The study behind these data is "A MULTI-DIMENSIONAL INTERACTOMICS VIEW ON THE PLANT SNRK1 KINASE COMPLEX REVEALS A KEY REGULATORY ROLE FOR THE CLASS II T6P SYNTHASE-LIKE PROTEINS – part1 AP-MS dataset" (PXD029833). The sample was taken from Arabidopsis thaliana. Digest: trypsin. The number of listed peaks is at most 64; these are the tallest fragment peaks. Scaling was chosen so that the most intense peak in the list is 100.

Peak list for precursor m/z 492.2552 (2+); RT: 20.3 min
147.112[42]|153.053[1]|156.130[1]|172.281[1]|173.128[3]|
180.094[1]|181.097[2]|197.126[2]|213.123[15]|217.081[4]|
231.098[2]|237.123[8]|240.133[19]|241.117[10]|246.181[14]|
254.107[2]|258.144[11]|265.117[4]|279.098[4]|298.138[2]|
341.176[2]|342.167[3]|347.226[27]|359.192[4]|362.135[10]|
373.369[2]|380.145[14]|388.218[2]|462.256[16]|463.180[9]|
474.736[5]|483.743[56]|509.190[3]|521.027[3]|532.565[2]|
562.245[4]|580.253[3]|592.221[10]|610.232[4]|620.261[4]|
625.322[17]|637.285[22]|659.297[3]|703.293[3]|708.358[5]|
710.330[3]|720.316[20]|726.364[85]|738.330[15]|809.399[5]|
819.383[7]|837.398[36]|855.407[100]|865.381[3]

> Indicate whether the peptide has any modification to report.
None to report.

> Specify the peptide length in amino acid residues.
The peptide has 8 residues.

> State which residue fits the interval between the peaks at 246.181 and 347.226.
The gap is 101.045, which matches threonine (T), residue mass 101.048.

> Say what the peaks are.
- y1, 147.112
- y2, 246.181
- y3, 347.226
- y4, 462.256
- y5, 625.322
- y6, 726.364
- y7, 855.407
- b2, 258.144
- b3, 359.192
- b5, 637.285
- b6, 738.330
- b7, 837.398
- y6-H2O, 708.358
- b2-H2O, 240.133
- b2-NH3, 241.117
- b3-NH3, 342.167
- b5-NH3, 620.261
- b6-H2O, 720.316
- b7-H2O, 819.383
- a6, 710.330
- a7, 809.399
- precursor-NH3^2+, 483.743
- DT internal, 217.081
- ET internal, 231.098
- TY-CO internal, 237.123
- TY internal, 265.117
- YD internal, 279.098
- TYD-H2O internal, 362.135
- TYD internal, 380.145
- ETYD internal, 509.190

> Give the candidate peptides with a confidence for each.
KETYDTVK
Confidence: 99%

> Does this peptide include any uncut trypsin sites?
1; cleavage was missed after K1.

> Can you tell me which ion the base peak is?
mz=855.407; ion=y7; description=the last 7 residues (ETYDTVK), charge 1+